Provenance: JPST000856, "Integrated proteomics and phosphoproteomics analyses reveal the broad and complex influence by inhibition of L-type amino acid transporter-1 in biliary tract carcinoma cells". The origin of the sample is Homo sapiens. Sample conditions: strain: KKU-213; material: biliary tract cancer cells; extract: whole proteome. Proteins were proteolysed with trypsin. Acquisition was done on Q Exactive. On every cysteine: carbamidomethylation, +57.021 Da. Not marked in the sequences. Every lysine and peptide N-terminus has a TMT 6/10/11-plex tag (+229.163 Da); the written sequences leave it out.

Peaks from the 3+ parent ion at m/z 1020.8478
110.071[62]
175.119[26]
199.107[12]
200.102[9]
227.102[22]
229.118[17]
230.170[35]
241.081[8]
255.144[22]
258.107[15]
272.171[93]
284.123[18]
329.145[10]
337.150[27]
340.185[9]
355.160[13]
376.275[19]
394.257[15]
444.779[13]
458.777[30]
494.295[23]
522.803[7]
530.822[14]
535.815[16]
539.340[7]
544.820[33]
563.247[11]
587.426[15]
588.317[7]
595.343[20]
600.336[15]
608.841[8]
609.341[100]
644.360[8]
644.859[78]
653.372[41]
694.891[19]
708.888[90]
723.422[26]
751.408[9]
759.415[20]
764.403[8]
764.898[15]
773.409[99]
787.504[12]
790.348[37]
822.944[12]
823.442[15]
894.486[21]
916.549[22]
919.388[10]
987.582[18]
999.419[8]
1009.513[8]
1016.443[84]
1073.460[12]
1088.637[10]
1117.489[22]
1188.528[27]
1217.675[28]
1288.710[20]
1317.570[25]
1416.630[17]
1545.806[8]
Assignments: y1 +R (175.119) | y2 +P (272.171) | y7 (790.348) | y8 +E (919.388) | y9 +P (1016.443) | y10 +T (1117.489) | y11 +A (1188.528) | y12 +E (1317.570) | y13 +V (1416.630) | b1 +K (587.426) | b3 +AE (787.504) | b3^2 (394.257) | b4 +E (916.549) | b4^2 (458.777) | b5 +A (987.582) | b5^2 (494.295) | b6 +T (1088.637) | b6^2 (544.820) | b7 +E (1217.675) | b7^2 (609.341) | b8 +A (1288.710) | b8^2 (644.859) | b9^2 +Q (708.888) | b10 +E (1545.806) | b10^2 (773.409) | b11^2 +V (822.944) | y2-NH3 (255.144) | y9-NH3 (999.419) | b6-H2O^2 (535.815) | b7-H2O^2 (600.336) | b10-H2O^2 (764.403) | b10-NH3^2 (764.898) | TP internal (199.107) | AQ internal (200.102) | PE internal (227.102) | EV internal (229.118) | QE internal (258.107) | PEG internal (284.123) | EAQ internal (329.145) | PEGA internal (355.160) | cleaved tag (230.170) | b11^2 13C (823.442)
Peptide call: KAEEATEAQEVVEATPEGACTEPR, 0.99
Modified residues: only the fixed ones | Theoretical neutral mass: 3059.5123 Da | Precursor error: +3.0 ppm | Intensity explained: 76% | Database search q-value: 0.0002 | Organism: Homo sapiens | Neutral mass: 3059.522 Da